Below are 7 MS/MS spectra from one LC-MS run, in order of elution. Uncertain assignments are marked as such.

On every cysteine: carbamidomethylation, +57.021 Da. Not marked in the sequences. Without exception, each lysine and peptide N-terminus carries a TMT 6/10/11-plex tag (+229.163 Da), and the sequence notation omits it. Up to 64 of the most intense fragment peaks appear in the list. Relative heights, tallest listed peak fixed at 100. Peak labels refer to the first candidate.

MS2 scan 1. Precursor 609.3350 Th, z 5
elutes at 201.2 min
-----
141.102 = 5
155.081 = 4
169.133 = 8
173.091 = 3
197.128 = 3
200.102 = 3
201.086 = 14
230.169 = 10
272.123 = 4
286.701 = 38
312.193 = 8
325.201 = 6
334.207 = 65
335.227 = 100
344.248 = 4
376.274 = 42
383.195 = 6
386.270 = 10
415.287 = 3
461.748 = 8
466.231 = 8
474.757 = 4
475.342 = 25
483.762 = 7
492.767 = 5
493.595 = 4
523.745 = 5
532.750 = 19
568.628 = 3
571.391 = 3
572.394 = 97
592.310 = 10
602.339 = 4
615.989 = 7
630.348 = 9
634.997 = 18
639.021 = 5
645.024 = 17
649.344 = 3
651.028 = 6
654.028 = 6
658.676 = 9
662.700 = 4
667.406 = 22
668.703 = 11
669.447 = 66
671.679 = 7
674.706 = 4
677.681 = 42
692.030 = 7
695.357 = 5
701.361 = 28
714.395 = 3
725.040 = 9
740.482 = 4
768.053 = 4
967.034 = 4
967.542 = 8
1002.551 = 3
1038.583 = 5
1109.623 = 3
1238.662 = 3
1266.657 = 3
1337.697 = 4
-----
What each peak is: 376.274 y1+, 475.342 y2+, 572.394 y3+, 286.701 y3++, 669.447 y4+, 335.227 y4++, 740.482 y5+, 386.270 b1+, 383.195 b4++, 532.750 b7++, 493.595 b9+++, 568.628 b12+++, 592.310 b13+++, 615.989 b14+++, 634.997 b15+++, 658.676 b16+++, 677.681 b17+++, 701.361 b18+++, 725.040 b19+++, 768.053 b20+++, 667.406 b4-H3PO4+, 334.207 b4-H3PO4++, 466.231 b6-H2O++, 483.762 b7-H3PO4++, 523.745 b7-H2O++, 967.034 b17-H3PO4++, 1002.551 b18-H3PO4++, 155.081 int(PG), 169.133 int(PV-CO), 173.091 int(AE-CO), 197.128 int(PV), 200.102 int(GAA), 201.086 int(AE), 272.123 int(AAE), 415.287 int(GK), 714.395 int(PSN[Deamidated]GK), 230.169 intact tag, 967.542 b17-H3PO4++ 13C
Peptide call: RPTT[Phospho]PSN[Deamidated]GKPGAAAGAGAAEAPPVK with an M+1 precursor
Est. probability: 0.90
Other contenders: none
Elemental formula: C121[13C]12H221N33[15N]3O42P
Matched intensity: 83%
Protein match: Flagellar associated protein (CHLRE_09g387689v5, A0A2K3DDV4)

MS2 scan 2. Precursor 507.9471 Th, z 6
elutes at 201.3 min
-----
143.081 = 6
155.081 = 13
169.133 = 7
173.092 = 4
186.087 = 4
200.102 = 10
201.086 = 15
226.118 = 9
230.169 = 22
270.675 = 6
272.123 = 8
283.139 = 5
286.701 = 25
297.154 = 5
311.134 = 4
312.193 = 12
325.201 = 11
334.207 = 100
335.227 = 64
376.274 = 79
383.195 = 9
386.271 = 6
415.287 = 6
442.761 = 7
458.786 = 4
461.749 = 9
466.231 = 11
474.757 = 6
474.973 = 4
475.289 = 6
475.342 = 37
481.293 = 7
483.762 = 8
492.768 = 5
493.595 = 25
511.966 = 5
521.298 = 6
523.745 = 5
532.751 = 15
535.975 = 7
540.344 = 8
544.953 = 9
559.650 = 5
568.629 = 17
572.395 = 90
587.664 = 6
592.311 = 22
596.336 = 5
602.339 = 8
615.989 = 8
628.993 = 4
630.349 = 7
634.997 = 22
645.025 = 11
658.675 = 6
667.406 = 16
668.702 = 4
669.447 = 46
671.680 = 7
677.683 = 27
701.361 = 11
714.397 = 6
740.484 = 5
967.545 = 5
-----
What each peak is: 376.274 y1+, 475.342 y2+, 572.395 y3+, 286.701 y3++, 669.447 y4+, 335.227 y4++, 740.484 y5+, 386.271 b1+, 383.195 b4++, 532.751 b7++, 493.595 b9+++, 544.953 b11+++, 568.629 b12+++, 592.311 b13+++, 615.989 b14+++, 634.997 b15+++, 658.675 b16+++, 677.683 b17+++, 701.361 b18+++, 667.406 b4-H3PO4+, 334.207 b4-H3PO4++, 466.231 b6-H2O++, 483.762 b7-H3PO4++, 523.745 b7-H2O++, 143.081 int(AA), 155.081 int(PG), 173.092 int(AE-CO), 186.087 int(GAG), 200.102 int(GAA), 201.086 int(AE), 226.118 int(PGA), 272.123 int(AAE), 297.154 int(PGAA), 415.287 int(GK), 714.397 int(PSN[Deamidated]GK), 230.169 intact tag
Peptide call: RPTT[Phospho]PSN[Deamidated]GKPGAAAGAGAAEAPPVK with an M+1 precursor
Est. probability: 0.90
Other contenders: none
Elemental formula: C121[13C]12H221N33[15N]3O42P
Matched intensity: 81%
Protein match: Flagellar associated protein (CHLRE_09g387689v5, A0A2K3DDV4)

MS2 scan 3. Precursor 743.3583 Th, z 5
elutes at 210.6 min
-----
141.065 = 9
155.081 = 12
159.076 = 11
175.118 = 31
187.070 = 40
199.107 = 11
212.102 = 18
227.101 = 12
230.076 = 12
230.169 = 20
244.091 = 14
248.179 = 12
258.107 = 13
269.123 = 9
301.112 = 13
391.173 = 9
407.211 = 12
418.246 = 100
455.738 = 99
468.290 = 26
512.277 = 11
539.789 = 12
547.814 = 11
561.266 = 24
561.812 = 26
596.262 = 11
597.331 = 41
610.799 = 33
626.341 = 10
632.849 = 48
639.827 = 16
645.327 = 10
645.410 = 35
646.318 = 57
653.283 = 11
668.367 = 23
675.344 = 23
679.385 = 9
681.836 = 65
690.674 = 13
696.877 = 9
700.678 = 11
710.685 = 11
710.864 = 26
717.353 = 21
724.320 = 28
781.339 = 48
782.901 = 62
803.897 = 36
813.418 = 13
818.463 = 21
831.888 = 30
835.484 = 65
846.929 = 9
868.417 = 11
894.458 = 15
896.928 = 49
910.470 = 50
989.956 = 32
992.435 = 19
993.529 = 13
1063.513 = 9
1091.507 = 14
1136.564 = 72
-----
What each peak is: 175.118 y1+, 468.290 y4+, 835.484 y7+, 418.246 y7++, 539.789 y10++, 639.827 y12++, 675.344 y13++, 710.864 y14++, 803.897 y16++, 868.417 y17++, 896.928 y18++, 989.956 y20++, 561.266 b9++, 610.799 b10++, 646.318 b11++, 681.836 b12++, 717.353 b13++, 831.888 b16++, 818.463 y7-NH3+, 512.277 b9-H3PO4++, 561.812 b10-H3PO4++, 597.331 b11-H3PO4++, 632.849 b12-H3PO4++, 668.367 b13-H3PO4++, 696.877 b14-H3PO4++, 782.901 b16-H3PO4++, 846.929 b18-H3PO4++, 141.065 int(SA-H2O), 155.081 int(PG), 159.076 int(SA), 187.070 int(DA), 212.102 int(PN), 230.076 int(GGD), 244.091 int(GDA), 258.107 int(AGE), 301.112 int(AGGD), 230.169 intact tag
Peptide call: QGS[Phospho]RPGSAAVAAAGGDAGEGEGEAAAEGADPNRPPVR with an M+1 precursor
Est. probability: 0.60
Other contenders: QGSRPGS[Phospho]AAVAAAGGDAGEGEGEAAAEGADPNRPPVR with an M+1 precursor (0.25)
Protein match: WW domain-containing protein (CHLRE_06g278234v5, A0A2K3DP80)

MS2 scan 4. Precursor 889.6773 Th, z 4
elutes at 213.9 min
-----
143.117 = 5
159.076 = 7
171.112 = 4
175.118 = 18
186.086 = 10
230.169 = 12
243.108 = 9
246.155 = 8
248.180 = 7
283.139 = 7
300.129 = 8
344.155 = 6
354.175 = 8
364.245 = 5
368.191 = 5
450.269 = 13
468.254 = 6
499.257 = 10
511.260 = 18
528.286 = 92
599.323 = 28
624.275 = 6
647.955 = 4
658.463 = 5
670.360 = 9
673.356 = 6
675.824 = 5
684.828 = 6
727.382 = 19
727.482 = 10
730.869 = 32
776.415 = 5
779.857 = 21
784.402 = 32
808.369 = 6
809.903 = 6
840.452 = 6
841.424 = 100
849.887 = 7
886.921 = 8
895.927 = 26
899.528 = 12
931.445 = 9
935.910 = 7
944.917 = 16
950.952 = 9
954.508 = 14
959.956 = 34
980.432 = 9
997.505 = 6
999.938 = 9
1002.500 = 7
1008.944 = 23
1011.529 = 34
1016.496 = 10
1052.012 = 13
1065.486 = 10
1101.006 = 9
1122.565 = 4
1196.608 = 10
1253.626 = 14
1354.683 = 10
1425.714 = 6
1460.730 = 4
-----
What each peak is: 175.118 y1+, 246.155 y2+, 528.286 y5+, 599.323 y6+, 670.360 y7+, 727.382 y8+, 784.402 y9+, 841.424 y10+, 954.508 y11+, 1011.529 y12+, 1196.608 y14+, 1253.626 y15+, 1354.683 y16+, 1425.714 y17+, 658.463 b2+, 997.505 b5+, 499.257 b5++, 511.260 y5-NH3+, 1122.565 y13-NH3+, 727.482 b3-H3PO4+, 364.245 b3-H3PO4++, 899.528 b5-H3PO4+, 450.269 b5-H3PO4++, 684.828 b10-H2O++, 673.356 b11-H3PO4++, 849.887 b14-NH3++, 935.910 b16-NH3++, 999.938 b18-NH3++, 143.117 int(GL-CO), 159.076 int(GT), 171.112 int(GL), 186.086 int(GQ), 243.108 int(GGQ), 283.139 int(PGQ), 300.129 int(GGQG), 344.155 int(TGGQ), 354.175 int(APGQ), 230.169 intact tag
Peptide call: AKS[Phospho]GDGGTSSGNGTGDAGLATGGQGLGGGAAPGQAR with an M+2 precursor
Est. probability: 0.90
Other contenders: none
Elemental formula: C134[13C]8H236N45[15N]2O57P
Matched intensity: 66%
Protein match: PLAT domain-containing protein (CHLRE_03g166800v5, A0A2K3DWS6)

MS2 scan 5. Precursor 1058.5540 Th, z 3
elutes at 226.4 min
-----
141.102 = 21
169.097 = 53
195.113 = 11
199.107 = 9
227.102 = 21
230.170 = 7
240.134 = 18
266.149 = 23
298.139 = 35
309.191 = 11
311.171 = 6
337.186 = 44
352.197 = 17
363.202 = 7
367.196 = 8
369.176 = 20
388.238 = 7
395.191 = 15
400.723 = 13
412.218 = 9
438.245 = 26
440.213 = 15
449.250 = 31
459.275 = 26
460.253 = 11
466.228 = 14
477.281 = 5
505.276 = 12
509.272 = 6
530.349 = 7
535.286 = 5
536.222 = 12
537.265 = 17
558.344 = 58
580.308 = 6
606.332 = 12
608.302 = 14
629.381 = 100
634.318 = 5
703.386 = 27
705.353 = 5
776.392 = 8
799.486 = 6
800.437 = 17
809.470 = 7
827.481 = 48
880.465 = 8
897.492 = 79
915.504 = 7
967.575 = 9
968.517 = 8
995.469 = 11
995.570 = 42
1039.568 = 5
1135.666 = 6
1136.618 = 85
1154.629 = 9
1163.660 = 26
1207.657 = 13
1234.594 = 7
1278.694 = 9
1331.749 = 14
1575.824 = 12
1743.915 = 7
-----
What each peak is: 536.222 y4+, 995.469 y9+, 1234.594 y12+, 388.238 b2+, 459.275 b3+, 558.344 b4+, 629.381 b5+, 827.481 b7+, 995.570 b9+, 1163.660 b11+, 1331.749 b13+, 438.245 y4-H3PO4+, 606.332 y6-H3PO4+, 703.386 y7-H3PO4+, 352.197 y7-H3PO4++, 800.437 y8-H3PO4+, 400.723 y8-H3PO4++, 897.492 y9-H3PO4+, 449.250 y9-H3PO4++, 1039.568 y11-H3PO4+, 1136.618 y12-H3PO4+, 1207.657 y13-H3PO4+, 1278.694 y14-H3PO4+, 1575.824 y17-H3PO4+, 1743.915 y19-H3PO4+, 809.470 b7-H2O+, 530.349 a4+, 799.486 a7+, 967.575 a9+, 1135.666 a11+, 141.102 int(AP-CO), 169.097 int(AP), 195.113 int(PP), 199.107 int(PT), 227.102 int(PE), 240.134 int(APA), 266.149 int(PAP), 298.139 int(APE), 311.171 int(AAAP), 337.186 int(PAPA), 363.202 int(APPP), 367.196 int(APTP), 369.176 int(APEA), 395.191 int(PAPE), 440.213 int(PEAAA), 460.253 int(PPPPA), 466.228 int(PAPEA), 505.276 int(PAPAPA), 535.286 int(PTPAPA), 537.265 int(PAPEAA), 230.170 intact tag
Peptide call: ASAVAPTPAPAPAPAPEAAAPAAPPPPAPPS[Phospho]R with an M+1 precursor
Est. probability: 0.99
Other contenders: none
Elemental formula: C138[13C]4H224N36[15N]O43P
Matched intensity: 92%
Protein match: AAA+ ATPase domain-containing protein (CHLRE_17g747247v5, A0A2K3CS49)

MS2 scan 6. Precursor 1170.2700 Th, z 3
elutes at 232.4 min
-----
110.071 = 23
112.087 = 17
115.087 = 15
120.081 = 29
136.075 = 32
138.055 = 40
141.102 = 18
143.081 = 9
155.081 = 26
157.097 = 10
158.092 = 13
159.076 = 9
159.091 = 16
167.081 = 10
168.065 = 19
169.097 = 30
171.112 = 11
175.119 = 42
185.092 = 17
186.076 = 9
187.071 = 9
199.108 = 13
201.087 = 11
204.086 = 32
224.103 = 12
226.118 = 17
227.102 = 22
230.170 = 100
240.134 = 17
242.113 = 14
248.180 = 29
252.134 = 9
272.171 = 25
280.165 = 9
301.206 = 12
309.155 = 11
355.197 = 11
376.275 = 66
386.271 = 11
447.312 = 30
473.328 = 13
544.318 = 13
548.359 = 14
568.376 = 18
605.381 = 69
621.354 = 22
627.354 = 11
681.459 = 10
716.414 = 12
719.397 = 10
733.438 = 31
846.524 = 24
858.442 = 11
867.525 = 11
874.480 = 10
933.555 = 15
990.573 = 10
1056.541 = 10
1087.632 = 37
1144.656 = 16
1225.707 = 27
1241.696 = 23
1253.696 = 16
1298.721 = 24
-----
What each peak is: 376.275 y1+, 447.312 y2+, 548.359 y3+, 605.381 y4+, 733.438 y5+, 846.524 y6+, 933.555 y7+, 990.573 y8+, 1087.632 y9+, 544.318 y9++, 1144.656 y10+, 1241.696 y11+, 621.354 y11++, 1298.721 y12+, 386.271 b1+, 716.414 y5-NH3+, 568.376 b3-H3PO4+, 681.459 b4-H3PO4+, 867.525 b6-H3PO4+, 1253.696 b10-H3PO4+, 627.354 b10-H3PO4++, 719.397 b12-H3PO4++, 1056.541 b20-H3PO4++, 224.103 int(PGS-H2O), 226.118 int(AGP), 242.113 int(PGS), 252.134 int(PGP), 309.155 int(GPGP), 355.197 int(PSLG), 112.087 imm. R-NH3, 230.170 intact tag
Peptide call: RLS[Phospho]LGEGESLPSLGGTMGSAGPGPGSLQGTAK with an M+1 precursor
Est. probability: 0.60
Other contenders: RLSLGEGES[Phospho]LPSLGGTMGSAGPGPGSLQGTAK with an M+1 precursor (0.40)
Protein match: Uncharacterized protein (CHLRE_01g025600v5, A0A2K3E6D0)

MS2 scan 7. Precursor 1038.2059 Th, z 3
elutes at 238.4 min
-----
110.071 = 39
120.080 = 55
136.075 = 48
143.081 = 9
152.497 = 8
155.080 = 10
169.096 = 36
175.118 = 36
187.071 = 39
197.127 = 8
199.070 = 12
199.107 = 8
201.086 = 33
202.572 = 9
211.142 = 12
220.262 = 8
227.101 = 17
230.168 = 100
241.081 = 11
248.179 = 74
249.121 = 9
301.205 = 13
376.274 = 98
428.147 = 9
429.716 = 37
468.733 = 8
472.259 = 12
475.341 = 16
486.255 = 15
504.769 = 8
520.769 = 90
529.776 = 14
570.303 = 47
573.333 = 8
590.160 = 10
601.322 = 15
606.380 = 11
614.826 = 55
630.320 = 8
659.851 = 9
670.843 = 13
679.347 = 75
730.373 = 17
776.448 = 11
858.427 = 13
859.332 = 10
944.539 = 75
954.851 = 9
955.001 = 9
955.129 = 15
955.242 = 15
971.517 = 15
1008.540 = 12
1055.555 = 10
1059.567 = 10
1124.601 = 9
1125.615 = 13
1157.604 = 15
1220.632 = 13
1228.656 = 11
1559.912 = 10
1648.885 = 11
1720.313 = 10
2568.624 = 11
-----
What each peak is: 376.274 y1+, 475.341 y2+, 606.380 y3+, 1008.540 y7+, 504.769 y7++, 301.205 b1+, 601.322 b3+, 730.373 b4+, 858.427 b5+, 429.716 b5++, 971.517 b6+, 486.255 b6++, 529.776 b7++, 1157.604 b8+, 1228.656 b9+, 614.826 b9++, 679.347 b10++, 776.448 y5-CH4SO+, 944.539 y7-CH4SO+, 520.769 b7-H2O++, 570.303 b8-H2O++, 670.843 b10-NH3++, 573.333 a3+, 143.081 int(AA), 169.096 int(PA), 199.107 int(EP-CO), 201.086 int(AE), 227.101 int(EP), 110.071 imm. H, 120.080 imm. F, 136.075 imm. Y, 230.168 intact tag
Peptide call: AYHEQLSVAEITNAAFEPASM[Oxidation]MVK with an M+1 precursor
Est. probability: 0.90
Other contenders: AYHEQLSVAEITNAAFEPASMM[Oxidation]VK with an M+1 precursor (0.05)
Elemental formula: C132[13C]8H221N31[15N]2O42S2
Matched intensity: 70%

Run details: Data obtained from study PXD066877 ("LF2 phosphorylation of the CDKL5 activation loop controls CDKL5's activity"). Sample from Chlamydomonas reinhardtii. The peptides come from proteins digested with trypsin. Fragmented using HCD.